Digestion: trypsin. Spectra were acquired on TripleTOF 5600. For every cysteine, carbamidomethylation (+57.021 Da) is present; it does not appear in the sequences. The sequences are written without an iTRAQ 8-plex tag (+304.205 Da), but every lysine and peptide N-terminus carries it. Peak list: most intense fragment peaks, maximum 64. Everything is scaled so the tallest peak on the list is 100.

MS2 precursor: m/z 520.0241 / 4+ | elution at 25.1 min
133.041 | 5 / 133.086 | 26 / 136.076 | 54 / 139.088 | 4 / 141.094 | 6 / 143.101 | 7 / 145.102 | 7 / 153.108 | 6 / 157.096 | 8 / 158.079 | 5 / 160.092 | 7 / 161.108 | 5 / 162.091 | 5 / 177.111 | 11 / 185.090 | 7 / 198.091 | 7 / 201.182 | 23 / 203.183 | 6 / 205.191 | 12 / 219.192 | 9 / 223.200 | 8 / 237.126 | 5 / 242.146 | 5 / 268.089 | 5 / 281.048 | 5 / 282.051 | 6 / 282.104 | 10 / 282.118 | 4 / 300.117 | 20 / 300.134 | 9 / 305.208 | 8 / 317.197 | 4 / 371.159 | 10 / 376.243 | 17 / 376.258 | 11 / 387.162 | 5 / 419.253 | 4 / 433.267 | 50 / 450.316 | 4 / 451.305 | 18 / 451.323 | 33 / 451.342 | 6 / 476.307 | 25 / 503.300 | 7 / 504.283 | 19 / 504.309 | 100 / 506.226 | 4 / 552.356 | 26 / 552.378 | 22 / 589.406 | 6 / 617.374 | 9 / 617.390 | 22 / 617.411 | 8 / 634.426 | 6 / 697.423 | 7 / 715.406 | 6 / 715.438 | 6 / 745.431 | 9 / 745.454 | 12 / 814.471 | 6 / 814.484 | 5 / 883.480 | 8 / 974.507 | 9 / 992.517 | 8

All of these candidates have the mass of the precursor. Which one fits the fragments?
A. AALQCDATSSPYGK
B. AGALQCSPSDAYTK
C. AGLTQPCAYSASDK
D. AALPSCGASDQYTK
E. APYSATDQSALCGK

Answer: B
Matched fragment ions of the b and y series: 2 for A, 9 for B, 4 for C, 4 for D and 2 for E.

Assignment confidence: high, 99%
Ions assigned: immonium Y (136.076), internal PSD (300.117), internal PSDA (371.159), b1 (376.243), b2 (433.267), y1 (451.323), a3 (476.307), b3 (504.309), y2 (552.356), b4 (617.390), y3-H2O (697.423), y3 (715.438), b5 (745.454), y5-H2O (883.480), b7-H2O (974.507), b7 (992.517)